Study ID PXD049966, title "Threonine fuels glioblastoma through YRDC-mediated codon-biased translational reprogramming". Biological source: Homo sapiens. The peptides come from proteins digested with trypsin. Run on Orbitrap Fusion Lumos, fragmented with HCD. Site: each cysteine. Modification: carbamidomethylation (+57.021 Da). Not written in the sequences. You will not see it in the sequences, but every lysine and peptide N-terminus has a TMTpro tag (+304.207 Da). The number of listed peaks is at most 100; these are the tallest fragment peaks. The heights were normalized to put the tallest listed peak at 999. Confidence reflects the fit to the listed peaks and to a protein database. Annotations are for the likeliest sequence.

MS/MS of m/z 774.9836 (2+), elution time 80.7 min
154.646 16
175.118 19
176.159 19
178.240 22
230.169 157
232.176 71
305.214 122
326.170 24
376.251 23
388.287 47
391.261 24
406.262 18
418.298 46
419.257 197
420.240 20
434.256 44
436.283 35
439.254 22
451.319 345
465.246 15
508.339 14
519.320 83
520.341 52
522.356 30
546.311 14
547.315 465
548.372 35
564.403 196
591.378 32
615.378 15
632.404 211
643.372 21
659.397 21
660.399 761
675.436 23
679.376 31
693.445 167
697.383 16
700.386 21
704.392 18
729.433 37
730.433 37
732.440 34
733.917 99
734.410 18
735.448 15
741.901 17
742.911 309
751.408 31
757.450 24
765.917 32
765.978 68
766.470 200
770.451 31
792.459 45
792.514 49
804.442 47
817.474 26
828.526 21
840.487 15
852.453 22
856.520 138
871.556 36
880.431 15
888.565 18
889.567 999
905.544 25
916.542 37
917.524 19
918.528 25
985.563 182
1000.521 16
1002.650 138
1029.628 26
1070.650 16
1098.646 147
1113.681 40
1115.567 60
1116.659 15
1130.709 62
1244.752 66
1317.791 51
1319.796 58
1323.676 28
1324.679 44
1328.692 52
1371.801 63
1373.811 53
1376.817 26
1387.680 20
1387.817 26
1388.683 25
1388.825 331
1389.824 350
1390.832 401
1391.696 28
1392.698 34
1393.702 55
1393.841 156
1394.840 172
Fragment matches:
451.319 y1 +K
564.403 y2 +L
693.445 y3 +E
792.514 y4 +V
889.567 y5 +P
1002.650 y6 +L
1130.709 y7 +Q
419.257 b1 +N
547.315 b2 +Q
660.399 b3 +L
757.450 b4 +P
856.520 b5 +V
985.563 b6 +E
1098.646 b7 +L
675.436 y3-H2O
871.556 y5-H2O
436.283 y5-H2O++
1113.681 y7-NH3
643.372 b3-NH3
391.261 a1
519.320 a2
632.404 a3
828.526 a5
1070.650 a7
765.978 p-H2O++
766.470 p-NH3++
326.170 int PVE
439.254 int LPVE
305.214 whole tag
Hits:
* NQLPVELK [0.99]
Mods: only the fixed ones
Matched intensity: 55%
Bond coverage: 7 of 7
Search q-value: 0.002
From protein: Palmitoyl-protein thioesterase ABHD10, mitochondrial (ABHD10, Q9NUJ1)
Protein's organism: Homo sapiens
Cleavage: one end was not made by the enzyme
Residues the ladder does not order: none